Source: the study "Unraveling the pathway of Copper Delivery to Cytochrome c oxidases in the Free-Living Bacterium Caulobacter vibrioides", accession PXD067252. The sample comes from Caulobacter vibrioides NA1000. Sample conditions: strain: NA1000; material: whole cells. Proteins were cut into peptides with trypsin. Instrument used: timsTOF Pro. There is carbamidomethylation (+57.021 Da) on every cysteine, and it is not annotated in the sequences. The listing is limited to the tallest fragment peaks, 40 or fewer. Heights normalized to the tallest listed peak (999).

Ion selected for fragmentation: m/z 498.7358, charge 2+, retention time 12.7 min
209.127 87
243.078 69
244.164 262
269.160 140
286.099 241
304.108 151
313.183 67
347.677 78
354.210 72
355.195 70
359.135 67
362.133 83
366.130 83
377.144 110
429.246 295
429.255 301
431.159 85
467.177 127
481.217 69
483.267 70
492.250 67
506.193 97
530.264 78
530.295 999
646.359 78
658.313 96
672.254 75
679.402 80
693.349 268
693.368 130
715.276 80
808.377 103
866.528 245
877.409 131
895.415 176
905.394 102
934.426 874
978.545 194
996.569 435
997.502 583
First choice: TSDYTGQPK
ID confidence: firm, 99%
Elemental formula: C42H65N11O17
Mass error: +1.1 ppm
Explained intensity: 40%
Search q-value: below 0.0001
From protein: TonB-dependent receptor (CCNA_02910, A0A0H3CBS1)
Species: Caulobacter vibrioides
Measured neutral mass: 995.457 Da
Order not fixed by the main ion series: G6-Q7, P8-K9
Peak annotations: y2 244.164, b3-H2O 286.099, b3 304.108, y3-H2O 354.210, y3-NH3 355.195, int(SDY) 366.130, y4 429.246, b4 467.177, y5 530.295, y6 693.349, y7 808.377, y8-H2O 877.409, y8 895.415